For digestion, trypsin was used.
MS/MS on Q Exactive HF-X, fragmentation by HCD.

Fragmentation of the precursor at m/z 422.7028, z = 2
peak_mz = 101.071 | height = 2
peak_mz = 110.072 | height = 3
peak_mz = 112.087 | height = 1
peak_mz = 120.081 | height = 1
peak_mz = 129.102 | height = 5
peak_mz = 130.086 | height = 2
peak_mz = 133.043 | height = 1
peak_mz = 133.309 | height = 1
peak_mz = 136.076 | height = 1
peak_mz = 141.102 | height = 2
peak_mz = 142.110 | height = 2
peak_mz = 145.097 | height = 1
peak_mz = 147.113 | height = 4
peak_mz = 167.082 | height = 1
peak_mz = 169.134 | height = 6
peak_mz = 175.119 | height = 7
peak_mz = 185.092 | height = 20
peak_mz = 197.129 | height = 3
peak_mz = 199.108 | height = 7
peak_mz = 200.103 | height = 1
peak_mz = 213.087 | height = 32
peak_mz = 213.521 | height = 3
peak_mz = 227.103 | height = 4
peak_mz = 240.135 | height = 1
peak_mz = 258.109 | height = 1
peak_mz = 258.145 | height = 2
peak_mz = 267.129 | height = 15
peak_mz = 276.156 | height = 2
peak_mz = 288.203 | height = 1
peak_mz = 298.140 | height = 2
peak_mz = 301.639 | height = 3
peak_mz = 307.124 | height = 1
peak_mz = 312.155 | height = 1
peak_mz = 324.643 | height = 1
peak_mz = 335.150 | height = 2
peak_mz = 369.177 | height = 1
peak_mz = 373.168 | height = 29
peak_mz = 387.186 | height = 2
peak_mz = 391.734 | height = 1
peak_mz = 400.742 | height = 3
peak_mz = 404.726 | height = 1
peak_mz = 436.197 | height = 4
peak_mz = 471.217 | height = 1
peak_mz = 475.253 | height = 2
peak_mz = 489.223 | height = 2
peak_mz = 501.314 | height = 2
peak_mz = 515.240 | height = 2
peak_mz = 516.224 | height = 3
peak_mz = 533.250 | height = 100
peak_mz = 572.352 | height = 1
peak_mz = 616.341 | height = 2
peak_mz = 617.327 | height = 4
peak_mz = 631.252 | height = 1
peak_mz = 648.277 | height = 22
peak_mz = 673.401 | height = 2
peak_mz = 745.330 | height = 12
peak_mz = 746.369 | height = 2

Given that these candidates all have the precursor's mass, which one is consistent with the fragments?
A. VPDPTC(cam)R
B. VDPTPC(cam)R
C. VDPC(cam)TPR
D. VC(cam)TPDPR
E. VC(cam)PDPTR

Answer: A (VPDPTC(cam)R). The b and y ion matches total 11 for A, 7 for B, 6 for C, 3 for D and 3 for E.

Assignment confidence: 99%
Marked peaks: 112.087 = immonium R-NH3, 133.043 = immonium C(cam), 169.134 = a2, 175.119 = y1, 185.092 = internal PD-CO, 197.129 = b2, 199.108 = internal PT, 213.087 = internal PD, 267.129 = y4(2+), 312.155 = b3, 324.643 = y5(2+), 335.150 = y2, 373.168 = y6(2+), 436.197 = y3, 515.240 = y4-H2O, 516.224 = y4-NH3, 533.250 = y4, 631.252 = y5-NH3, 648.277 = y5, 745.330 = y6